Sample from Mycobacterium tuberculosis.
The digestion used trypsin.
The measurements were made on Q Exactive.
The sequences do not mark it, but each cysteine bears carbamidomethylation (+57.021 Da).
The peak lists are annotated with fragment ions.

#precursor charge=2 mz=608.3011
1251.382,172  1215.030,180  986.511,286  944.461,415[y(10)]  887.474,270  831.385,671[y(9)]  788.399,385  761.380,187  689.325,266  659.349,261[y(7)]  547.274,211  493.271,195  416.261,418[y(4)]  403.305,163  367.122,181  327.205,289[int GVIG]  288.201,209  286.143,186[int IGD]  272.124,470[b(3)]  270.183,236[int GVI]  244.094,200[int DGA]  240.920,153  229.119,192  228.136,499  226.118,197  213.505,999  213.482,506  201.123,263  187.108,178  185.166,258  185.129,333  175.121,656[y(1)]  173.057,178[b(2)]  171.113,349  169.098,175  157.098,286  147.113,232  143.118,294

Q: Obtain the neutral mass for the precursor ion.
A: 1214.588 Da, found by subtracting 1.00728 from the m/z and multiplying the difference by 2.

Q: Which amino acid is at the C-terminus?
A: Residue: arginine (R).

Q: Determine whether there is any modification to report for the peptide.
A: Nope.

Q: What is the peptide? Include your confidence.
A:
* DGVIGDGADIGAR, high, 99%